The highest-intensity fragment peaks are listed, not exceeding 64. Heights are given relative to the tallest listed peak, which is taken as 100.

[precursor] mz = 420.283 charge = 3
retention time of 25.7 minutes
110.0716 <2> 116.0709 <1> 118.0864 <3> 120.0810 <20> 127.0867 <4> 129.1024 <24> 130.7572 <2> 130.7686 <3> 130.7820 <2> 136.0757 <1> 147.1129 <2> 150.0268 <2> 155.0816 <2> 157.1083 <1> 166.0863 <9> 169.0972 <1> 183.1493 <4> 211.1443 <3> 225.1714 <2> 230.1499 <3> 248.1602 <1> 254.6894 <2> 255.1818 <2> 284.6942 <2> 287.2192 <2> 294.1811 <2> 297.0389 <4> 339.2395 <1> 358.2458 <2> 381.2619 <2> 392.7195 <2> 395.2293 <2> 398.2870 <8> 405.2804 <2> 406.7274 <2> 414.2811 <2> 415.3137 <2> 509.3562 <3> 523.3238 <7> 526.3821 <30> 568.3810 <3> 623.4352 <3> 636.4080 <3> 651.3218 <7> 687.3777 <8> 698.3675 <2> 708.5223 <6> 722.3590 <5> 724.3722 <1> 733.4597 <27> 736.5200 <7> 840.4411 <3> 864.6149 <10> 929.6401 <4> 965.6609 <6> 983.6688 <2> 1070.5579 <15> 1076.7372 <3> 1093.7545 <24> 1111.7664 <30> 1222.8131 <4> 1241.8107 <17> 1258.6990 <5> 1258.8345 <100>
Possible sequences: {"RIKKPIKTKF": "99%"}
Formula: C60H107N17O12
Bond coverage: 7 of 9
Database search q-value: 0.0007
Protein: Formin-like protein 3 (FMNL3, Q8IVF7)
Location: 560-569
Taxon: Homo sapiens
What each peak is:
110.0716 <2>[?] 116.0709 <1>[?] 118.0864 <3>[?] 120.0810 <20>[imm. F] 127.0867 <4>[b2-NH3^2] 129.1024 <24>[?] 130.7572 <2>[?] 130.7686 <3>[?] 130.7820 <2>[?] 136.0757 <1>[?] 147.1129 <2>[?] 150.0268 <2>[?] 155.0816 <2>[?] 157.1083 <1>[?] 166.0863 <9>[y1] 169.0972 <1>[?] 183.1493 <4>[?] 211.1443 <3>[?] 225.1714 <2>[?] 230.1499 <3>[?] 248.1602 <1>[?] 254.6894 <2>[b4-H2O^2] 255.1818 <2>[b4-NH3^2] 284.6942 <2>[?] 287.2192 <2>[?] 294.1811 <2>[y2] 297.0389 <4>[?] 339.2395 <1>[internal KPI] 358.2458 <2>[internal KTK] 381.2619 <2>[b3-NH3] 392.7195 <2>[?] 395.2293 <2>[y3] 398.2870 <8>[b3] 405.2804 <2>[?] 406.7274 <2>[?] 414.2811 <2>[p-H2O^3] 415.3137 <2>[?] 509.3562 <3>[b4-NH3] 523.3238 <7>[y4] 526.3821 <30>[b4] 568.3810 <3>[internal PIKTK] 623.4352 <3>[b5] 636.4080 <3>[y5] 651.3218 <7>[?] 687.3777 <8>[?] 698.3675 <2>[?] 708.5223 <6>[a6] 722.3590 <5>[?] 724.3722 <1>[?] 733.4597 <27>[y6] 736.5200 <7>[b6] 840.4411 <3>[?] 864.6149 <10>[b7] 929.6401 <4>[?] 965.6609 <6>[b8] 983.6688 <2>[?] 1070.5579 <15>[?] 1076.7372 <3>[b9-NH3] 1093.7545 <24>[b9] 1111.7664 <30>[?] 1222.8131 <4>[?] 1241.8107 <17>[?] 1258.6990 <5>[?] 1258.8345 <100>[p]

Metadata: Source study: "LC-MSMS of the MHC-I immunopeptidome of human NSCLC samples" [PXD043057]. The sample was prepared from Homo sapiens. Experimental condition: material: lung tumor tissue; clinical group: non-small cell lung carcinoma; extract: MHC class I immunoprecipitation (W6/32), eluted peptides. These peptides were analyzed without prior protease digestion. The mass spectrometer used for acquisition was orbitrap.